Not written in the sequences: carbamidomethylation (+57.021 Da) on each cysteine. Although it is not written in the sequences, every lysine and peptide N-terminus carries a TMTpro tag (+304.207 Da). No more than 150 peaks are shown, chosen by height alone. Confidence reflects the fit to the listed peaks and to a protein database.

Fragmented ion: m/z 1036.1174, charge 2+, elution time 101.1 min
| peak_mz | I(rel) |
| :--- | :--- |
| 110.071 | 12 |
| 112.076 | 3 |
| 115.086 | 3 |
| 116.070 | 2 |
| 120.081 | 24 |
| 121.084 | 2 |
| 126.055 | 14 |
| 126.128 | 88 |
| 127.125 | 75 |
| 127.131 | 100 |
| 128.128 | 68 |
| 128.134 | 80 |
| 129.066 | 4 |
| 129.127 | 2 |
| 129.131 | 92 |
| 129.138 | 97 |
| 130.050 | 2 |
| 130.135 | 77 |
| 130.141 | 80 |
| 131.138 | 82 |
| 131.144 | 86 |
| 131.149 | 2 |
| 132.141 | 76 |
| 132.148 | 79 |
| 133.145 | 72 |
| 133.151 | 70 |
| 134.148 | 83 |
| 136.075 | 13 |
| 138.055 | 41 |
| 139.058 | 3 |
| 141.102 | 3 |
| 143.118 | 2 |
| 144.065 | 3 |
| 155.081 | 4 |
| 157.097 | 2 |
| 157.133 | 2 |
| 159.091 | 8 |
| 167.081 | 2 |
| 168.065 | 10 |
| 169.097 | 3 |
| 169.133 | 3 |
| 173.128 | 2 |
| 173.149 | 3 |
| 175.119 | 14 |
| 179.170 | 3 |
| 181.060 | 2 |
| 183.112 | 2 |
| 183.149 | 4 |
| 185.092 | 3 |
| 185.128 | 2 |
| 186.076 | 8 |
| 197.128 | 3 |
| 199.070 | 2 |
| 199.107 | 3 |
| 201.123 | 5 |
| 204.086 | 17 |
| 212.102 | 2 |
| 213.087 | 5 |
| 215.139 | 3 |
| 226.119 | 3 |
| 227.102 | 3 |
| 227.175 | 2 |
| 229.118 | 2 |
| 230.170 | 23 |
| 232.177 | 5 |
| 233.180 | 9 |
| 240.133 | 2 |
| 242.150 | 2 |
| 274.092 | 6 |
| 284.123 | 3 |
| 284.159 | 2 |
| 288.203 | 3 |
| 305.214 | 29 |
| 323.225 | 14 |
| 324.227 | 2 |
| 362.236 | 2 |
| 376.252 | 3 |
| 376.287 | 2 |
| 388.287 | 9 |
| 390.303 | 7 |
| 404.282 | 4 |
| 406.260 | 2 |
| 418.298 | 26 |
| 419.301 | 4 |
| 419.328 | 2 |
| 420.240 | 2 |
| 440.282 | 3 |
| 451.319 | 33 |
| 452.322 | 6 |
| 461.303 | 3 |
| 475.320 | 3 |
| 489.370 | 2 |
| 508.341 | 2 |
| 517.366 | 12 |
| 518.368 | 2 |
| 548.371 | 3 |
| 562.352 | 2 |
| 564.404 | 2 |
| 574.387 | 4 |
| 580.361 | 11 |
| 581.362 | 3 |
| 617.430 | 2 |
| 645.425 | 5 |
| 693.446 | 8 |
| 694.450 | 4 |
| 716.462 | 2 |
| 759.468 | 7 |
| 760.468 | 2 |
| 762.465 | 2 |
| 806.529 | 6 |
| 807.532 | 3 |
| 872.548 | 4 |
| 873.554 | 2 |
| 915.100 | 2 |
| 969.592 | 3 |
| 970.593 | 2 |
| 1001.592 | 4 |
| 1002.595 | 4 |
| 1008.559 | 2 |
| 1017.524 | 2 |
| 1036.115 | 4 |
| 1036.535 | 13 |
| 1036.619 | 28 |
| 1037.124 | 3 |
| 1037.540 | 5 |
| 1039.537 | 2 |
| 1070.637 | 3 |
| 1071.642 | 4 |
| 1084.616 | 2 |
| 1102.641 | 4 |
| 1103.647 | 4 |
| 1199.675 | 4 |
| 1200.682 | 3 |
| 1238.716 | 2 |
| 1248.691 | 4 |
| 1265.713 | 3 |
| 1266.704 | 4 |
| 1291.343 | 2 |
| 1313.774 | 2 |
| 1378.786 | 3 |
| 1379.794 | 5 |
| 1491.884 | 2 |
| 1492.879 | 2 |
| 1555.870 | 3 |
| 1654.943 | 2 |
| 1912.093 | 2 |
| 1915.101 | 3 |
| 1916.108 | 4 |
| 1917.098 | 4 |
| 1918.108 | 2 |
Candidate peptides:
- IVGANIETYLLEK: very high, 99%
Modified residues: only the fixed ones
Chemical formula: C83[13C]14H161N17[15N]4O27
Monoisotopic mass: 2070.2222 Da
Error: -0.9 ppm
Matched intensity: 77%
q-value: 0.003
Observed mass: 2070.220 Da
Peptide ends: one end was not made by the enzyme
Order not shown by the fragments: none
Peak annotations:
126.128  tag reporter
127.125  tag reporter
127.131  tag reporter
128.128  tag reporter
128.134  tag reporter
129.127  tag reporter
129.131  tag reporter
129.138  tag reporter
130.135  tag reporter
130.141  tag reporter
131.138  tag reporter
131.144  tag reporter
131.149  tag reporter
132.141  tag reporter
132.148  tag reporter
133.145  tag reporter
133.151  tag reporter
134.148  tag reporter
136.075  Y immonium
305.214  cleaved tag
390.303  a1
418.298  b1
419.301  b1 M+1
451.319  y1
452.322  y1 M+1
489.370  a2
517.366  b2
518.368  b2 M+1
562.352  y2-H2O
574.387  b3
580.361  y2
581.362  y2 M+1
617.430  a4
645.425  b4
693.446  y3
694.450  y3 M+1
759.468  b5
760.468  b5 M+1
806.529  y4
807.532  y4 M+1
872.548  b6
873.554  b6 M+1
969.592  y5
970.593  y5 M+1
1001.592  b7
1002.595  b7 M+1
1036.115  precursor^2
1070.637  y6
1071.642  y6 M+1
1102.641  b8
1103.647  b8 M+1
1199.675  y7
1200.682  y7 M+1
1265.713  b9
1378.786  b10
1491.884  b11
1492.879  b11 M+1

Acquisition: Material from Homo sapiens was analysed. Proteolysis: trypsin. Spectra were recorded on Orbitrap Exploris 480 using HCD fragmentation.